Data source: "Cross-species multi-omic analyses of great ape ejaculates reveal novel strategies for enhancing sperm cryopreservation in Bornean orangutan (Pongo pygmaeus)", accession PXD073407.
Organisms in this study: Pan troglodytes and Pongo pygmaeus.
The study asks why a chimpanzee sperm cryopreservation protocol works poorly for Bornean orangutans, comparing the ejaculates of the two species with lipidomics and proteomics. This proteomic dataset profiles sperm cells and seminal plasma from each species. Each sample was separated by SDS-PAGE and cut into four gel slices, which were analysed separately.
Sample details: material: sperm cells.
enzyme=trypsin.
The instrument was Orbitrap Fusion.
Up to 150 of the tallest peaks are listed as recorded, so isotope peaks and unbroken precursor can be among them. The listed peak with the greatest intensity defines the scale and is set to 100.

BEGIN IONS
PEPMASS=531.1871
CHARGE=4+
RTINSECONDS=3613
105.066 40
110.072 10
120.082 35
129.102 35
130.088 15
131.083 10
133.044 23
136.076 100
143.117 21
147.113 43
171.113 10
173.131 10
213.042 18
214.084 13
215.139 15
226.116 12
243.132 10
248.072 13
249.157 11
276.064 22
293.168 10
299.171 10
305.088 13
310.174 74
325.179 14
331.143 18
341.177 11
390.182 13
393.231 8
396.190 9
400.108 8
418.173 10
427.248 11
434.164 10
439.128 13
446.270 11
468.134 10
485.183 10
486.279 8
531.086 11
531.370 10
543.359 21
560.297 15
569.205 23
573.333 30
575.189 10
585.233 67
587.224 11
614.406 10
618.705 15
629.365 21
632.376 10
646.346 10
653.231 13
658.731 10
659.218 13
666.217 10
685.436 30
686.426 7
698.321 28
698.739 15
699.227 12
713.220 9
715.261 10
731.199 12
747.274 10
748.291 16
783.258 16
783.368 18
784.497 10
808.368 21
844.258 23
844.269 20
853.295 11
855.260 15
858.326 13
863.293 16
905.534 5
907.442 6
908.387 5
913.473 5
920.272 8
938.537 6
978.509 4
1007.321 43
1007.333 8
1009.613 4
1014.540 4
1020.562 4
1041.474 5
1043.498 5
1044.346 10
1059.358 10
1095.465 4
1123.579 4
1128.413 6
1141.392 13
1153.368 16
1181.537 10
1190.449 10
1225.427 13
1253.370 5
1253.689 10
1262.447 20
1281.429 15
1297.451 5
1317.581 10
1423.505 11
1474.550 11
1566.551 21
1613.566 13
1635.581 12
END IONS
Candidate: SC(cam)GLC(cam)DLYPC(cam)C(cam)LC(cam)DYK + a potassium ion in place of a proton (+37.956 Da) (site open)
Confidence: 90%
Peaks accounted for: 136.076 is Y immonium | 310.174 is y2 | 585.233 is y4 | 147.113 is y1 | 129.102 is y1-H2O | 698.321 is y5 | 133.044 is C(cam) immonium | 844.269 is b7 | 331.143 is C(cam)GL internal | 130.088 is y1-NH3 | 305.088 is b3 | 390.182 is a4 | 248.072 is b2 | 439.128 is C(cam)DY internal | 731.199 is b6 | 418.173 is b4 | 1007.333 is b8